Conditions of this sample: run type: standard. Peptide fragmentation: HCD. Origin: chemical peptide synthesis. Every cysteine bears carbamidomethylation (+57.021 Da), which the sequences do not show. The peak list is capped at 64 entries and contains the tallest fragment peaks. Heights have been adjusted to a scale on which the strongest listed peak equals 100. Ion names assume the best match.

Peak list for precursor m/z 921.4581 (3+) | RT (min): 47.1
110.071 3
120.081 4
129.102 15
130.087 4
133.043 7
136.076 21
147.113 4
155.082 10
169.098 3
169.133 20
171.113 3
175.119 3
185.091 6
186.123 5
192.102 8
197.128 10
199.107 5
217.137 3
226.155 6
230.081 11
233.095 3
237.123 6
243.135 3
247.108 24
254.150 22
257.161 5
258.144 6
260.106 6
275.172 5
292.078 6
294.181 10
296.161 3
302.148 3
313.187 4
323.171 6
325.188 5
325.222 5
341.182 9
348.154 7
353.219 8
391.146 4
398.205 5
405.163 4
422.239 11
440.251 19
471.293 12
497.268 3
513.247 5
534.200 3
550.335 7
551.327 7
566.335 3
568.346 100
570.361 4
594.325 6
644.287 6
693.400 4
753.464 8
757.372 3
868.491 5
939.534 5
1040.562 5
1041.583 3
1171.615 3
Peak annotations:
147.113 → y1 +K
275.172 → y2 +Q
471.293 → y4 +PV
568.346 → y5 +P
753.464 → y7 +GK
868.491 → y8 +D
939.534 → y9 +A
1171.615 → y11 +MT
129.102 → y1-18
130.087 → y1-17
257.161 → y2-18
258.144 → y2-17
247.108 → b2-18
348.154 → b3-18
237.123 → a2
155.082 → int PG
169.133 → int PV-28
171.113 → int TP-28
185.091 → int SP
186.123 → int GK
197.128 → int PV
199.107 → int TP
226.155 → int KP
233.095 → int MT
243.135 → int IE
254.150 → int PVG
260.106 → int VC
292.078 → int CM
294.181 → int PPV
325.188 → int PVQ
341.182 → int PVGS
353.219 → int PGVV
391.146 → int VCM
398.205 → int DGKP
405.163 → int CMI
422.239 → int PPVQ
513.247 → int PGVVC
644.287 → int PGVVCM
133.043 → imm(C(cam))
136.076 → imm(Y)
Interpretation: YTTPVGSPGVVCMIEMTADGKPPVQK
Est. probability: 0.90
Alternative assignments: n/a
Modified residues: only the fixed ones
Formula: C120H196N30O38S3
Calculated monoisotopic mass: 2761.3489 Da
Error: +1.3 ppm
Matched intensity: 77%
Measured neutral mass: 2761.352 Da
Order not fixed by the main ion series: Y1-E15, M16-T17, G20-K21, P23-V24